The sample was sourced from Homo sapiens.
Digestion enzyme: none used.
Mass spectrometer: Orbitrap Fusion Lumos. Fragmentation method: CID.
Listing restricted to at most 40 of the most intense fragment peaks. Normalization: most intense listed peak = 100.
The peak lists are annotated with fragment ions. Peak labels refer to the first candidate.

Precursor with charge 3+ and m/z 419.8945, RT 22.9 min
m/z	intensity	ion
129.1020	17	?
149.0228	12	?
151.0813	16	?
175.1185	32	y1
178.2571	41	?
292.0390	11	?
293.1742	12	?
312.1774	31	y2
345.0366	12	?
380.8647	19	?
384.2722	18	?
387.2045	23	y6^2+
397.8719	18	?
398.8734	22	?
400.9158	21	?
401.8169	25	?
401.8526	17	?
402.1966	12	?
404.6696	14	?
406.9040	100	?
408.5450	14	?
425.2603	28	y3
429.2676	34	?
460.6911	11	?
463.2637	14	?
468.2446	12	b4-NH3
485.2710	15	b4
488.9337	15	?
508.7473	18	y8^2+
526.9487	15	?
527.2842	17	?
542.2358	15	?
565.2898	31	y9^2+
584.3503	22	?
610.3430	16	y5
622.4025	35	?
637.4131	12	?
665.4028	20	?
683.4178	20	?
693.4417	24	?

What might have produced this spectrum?
1. KINEYGQIHR: very strong

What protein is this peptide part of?
Matrilin-3 (MATN3, O15232), residues 477 to 486.

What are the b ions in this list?
b4.

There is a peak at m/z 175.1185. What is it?
m/z 175.1185 = y1; the last residue (R), charge 1+.